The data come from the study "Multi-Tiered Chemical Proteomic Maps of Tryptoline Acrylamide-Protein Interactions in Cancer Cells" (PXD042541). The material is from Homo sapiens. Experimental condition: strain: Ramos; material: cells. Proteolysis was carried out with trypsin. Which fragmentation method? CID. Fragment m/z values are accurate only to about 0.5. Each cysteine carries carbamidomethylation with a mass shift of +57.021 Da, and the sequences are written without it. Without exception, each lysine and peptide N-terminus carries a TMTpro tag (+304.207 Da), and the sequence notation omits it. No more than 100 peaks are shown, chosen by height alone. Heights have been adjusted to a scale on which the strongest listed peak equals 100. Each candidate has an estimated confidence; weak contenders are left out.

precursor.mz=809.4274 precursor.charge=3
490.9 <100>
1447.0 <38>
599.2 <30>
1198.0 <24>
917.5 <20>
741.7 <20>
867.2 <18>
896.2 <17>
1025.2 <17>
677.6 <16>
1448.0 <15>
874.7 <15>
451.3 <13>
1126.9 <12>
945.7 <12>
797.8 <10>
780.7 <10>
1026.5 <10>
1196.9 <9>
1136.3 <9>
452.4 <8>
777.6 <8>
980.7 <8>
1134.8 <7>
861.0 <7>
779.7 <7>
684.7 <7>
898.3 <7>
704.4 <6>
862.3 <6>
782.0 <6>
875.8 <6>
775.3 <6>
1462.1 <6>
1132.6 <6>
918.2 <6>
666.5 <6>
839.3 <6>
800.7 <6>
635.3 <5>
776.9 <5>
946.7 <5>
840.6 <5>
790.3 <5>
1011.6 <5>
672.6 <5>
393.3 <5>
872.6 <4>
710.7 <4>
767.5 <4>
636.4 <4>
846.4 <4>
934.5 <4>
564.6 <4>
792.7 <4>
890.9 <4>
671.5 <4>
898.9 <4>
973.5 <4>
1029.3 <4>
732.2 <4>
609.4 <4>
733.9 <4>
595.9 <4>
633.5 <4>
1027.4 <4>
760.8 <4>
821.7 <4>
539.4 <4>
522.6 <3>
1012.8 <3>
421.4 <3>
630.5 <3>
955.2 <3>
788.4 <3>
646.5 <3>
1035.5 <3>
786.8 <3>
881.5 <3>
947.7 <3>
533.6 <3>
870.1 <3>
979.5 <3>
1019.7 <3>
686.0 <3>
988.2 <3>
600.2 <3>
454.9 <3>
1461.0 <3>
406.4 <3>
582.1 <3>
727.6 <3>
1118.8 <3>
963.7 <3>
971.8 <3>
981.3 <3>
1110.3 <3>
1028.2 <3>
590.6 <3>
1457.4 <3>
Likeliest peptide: RVSFADPIYQAGLADDIDR
Est. probability: 99%
Mods: only the fixed ones
Formula: C101[13C]7H169N27[15N]2O34
Monoisotopic mass: 2425.2562 Da
Mass error: +1.7 ppm
Matched intensity: 34%
Backbone bonds with an ion: 7 of 18
Residues the ladder does not order: R1-D6, P7-Y9, G12-L13, D15-D18
Fragment assignments:
mz,ion
633.5,y5
704.4,y6
874.7,y8
945.7,y9
1447.0,y13
980.7,b6
490.9,b6++
677.6,b9++
741.7,b10++
1126.9,b18++
875.8,y8 M+1
946.7,y9 M+1
1448.0,y13 M+1